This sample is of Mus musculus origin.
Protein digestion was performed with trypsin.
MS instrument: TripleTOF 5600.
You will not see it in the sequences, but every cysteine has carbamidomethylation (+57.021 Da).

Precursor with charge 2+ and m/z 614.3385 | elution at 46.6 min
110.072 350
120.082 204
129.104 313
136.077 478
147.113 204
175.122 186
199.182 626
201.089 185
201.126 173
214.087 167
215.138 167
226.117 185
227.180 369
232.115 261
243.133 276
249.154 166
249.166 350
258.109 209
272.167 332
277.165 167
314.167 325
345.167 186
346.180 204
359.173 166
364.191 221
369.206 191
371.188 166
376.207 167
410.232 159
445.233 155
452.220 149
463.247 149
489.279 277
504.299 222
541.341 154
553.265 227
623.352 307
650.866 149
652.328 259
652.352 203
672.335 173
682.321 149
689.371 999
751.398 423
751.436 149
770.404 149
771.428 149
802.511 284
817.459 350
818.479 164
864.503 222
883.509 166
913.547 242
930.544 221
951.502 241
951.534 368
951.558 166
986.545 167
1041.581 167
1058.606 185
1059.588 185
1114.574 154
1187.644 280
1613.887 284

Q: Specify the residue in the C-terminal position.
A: R = arginine.

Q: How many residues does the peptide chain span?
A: Its length is 10 residues.

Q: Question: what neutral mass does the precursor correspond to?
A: (m/z − 1.00728) × 2 = 1226.662 Da.

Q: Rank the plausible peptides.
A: IYSIVYISNR
Assignment confidence: almost certain
Alternatives: none found

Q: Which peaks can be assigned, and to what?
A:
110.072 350 ?
120.082 204 ?
129.104 313 ?
136.077 478 immonium Y
147.113 204 ?
175.122 186 y1
199.182 626 ?
201.089 185 ?
201.126 173 ?
214.087 167 ?
215.138 167 ?
226.117 185 ?
227.180 369 ?
232.115 261 ?
243.133 276 ?
249.154 166 ?
249.166 350 a2
258.109 209 ?
272.167 332 ?
277.165 167 ?
314.167 325 ?
345.167 186 ?
346.180 204 b3-18
359.173 166 y3-17
364.191 221 b3
369.206 191 ?
371.188 166 ?
376.207 167 y6^2
410.232 159 ?
445.233 155 ?
452.220 149 ?
463.247 149 ?
489.279 277 y4
504.299 222 ?
541.341 154 ?
553.265 227 ?
623.352 307 ?
650.866 149 ?
652.328 259 ?
652.352 203 y5
672.335 173 ?
682.321 149 ?
689.371 999 ?
751.398 423 y6
751.436 149 ?
770.404 149 ?
771.428 149 ?
802.511 284 ?
817.459 350 ?
818.479 164 ?
864.503 222 y7
883.509 166 ?
913.547 242 ?
930.544 221 ?
951.502 241 ?
951.534 368 y8
951.558 166 ?
986.545 167 ?
1041.581 167 ?
1058.606 185 ?
1059.588 185 ?
1114.574 154 y9
1187.644 280 ?
1613.887 284 ?

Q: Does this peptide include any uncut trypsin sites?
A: It has none.